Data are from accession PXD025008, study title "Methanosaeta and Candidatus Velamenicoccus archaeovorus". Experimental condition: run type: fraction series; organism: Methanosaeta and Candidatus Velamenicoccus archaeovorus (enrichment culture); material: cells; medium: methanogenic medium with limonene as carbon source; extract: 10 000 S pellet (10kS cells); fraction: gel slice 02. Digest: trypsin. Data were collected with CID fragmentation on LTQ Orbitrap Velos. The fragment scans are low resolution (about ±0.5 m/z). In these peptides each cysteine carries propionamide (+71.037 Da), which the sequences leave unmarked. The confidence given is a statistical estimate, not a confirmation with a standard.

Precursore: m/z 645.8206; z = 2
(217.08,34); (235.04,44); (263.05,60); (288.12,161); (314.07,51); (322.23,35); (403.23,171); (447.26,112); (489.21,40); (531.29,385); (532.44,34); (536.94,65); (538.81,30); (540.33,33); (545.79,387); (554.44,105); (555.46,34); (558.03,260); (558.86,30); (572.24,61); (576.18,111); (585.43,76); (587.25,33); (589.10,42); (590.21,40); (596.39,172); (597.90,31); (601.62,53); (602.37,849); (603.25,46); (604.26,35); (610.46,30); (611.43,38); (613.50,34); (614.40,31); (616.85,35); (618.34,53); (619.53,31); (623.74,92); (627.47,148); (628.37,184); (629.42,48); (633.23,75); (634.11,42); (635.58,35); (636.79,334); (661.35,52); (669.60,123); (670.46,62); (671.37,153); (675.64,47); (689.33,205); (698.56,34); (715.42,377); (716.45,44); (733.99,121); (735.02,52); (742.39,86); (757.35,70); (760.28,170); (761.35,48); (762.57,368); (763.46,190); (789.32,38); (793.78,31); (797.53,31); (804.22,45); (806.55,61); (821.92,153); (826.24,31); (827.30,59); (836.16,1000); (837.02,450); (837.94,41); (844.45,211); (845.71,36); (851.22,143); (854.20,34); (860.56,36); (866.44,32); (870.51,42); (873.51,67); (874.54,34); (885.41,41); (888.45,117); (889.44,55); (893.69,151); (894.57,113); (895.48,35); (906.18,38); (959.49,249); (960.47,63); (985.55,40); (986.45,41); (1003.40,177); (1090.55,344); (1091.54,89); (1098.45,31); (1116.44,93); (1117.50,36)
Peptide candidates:
  VTMDEIAQDLR: 0.99
PTMs: none
Mass error: -1.5 ppm
Explained intensity: 48%
Backbone bonds with an ion: 10 of 10
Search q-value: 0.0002
Order not fixed by the main ion series: none
Peak identities: y2 +LR = 288.12, y3 +D = 403.23, y4 +Q = 531.29, y5 +A = 602.37, y6 +I = 715.42, y7 +E = 844.45, y8 +D = 959.49, y9 +M = 1090.55, y9++ = 545.79, y10++ +T = 596.39, b4 = 447.26, b5 +E = 576.18, b6 +I = 689.33, b7 +A = 760.28, b8 +Q = 888.45, b9 +D = 1003.40, b10 +L = 1116.44, b3-H2O = 314.07, b6-H2O = 671.37, b7-H2O = 742.39, b9-NH3 = 986.45, b10-H2O = 1098.45, a6 = 661.35, precursor-H2O++ = 636.79, y4 isotope = 532.44, y5 isotope = 603.25, y6 isotope = 716.45, b7 isotope = 761.35, b8 isotope = 889.44, y8 isotope = 960.47, y9 isotope = 1091.54, b10 isotope = 1117.50